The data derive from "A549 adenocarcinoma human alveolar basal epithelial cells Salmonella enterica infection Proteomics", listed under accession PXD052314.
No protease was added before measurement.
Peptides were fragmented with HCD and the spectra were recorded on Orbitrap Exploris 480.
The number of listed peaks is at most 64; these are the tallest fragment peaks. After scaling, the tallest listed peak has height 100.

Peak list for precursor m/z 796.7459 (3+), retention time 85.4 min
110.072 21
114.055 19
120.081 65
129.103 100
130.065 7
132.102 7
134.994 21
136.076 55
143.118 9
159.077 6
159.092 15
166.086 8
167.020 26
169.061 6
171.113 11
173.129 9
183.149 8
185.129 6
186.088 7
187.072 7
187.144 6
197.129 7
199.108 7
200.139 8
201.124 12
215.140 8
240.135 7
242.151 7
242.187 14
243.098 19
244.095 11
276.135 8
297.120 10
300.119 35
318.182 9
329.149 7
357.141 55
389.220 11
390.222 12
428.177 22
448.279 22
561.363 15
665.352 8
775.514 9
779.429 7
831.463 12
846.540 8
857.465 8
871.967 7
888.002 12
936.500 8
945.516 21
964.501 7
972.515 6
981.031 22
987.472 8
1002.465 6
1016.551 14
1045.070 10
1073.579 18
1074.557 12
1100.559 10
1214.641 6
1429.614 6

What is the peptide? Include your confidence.
1) [Acetyl]-AEGGAADLDTQRSDIATLLKTSL, high

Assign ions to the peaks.
| m/z | ion |
|---|---|
| 132.102 | y1 |
| 448.279 | y4 |
| 561.363 | y5 |
| 846.540 | y8 |
| 831.463 | y15++ |
| 888.002 | y16++ |
| 945.516 | y17++ |
| 981.031 | y18++ |
| 1016.551 | y19++ |
| 1045.070 | y20++ |
| 1073.579 | y21++ |
| 114.055 | b1 |
| 243.098 | b2 |
| 300.119 | b3 |
| 357.141 | b4 |
| 428.177 | b5 |
| 1429.614 | b14 |
| 201.124 | y2-H2O |
| 936.500 | y17-H2O++ |
| 972.515 | y18-NH3++ |
| 329.149 | a4 |
| 186.088 | internal-GGA |
| 244.095 | internal-EGG |

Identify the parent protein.
Ubiquitin carboxyl-terminal hydrolase 15 (USP15, Q9Y4E8, Homo sapiens), residues 2 to 24.

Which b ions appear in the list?
b1, b2, b3, b4, b5 and b14.

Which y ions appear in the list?
y1, y4, y5, y8, y15, y16, y17, y18, y19, y20 and y21.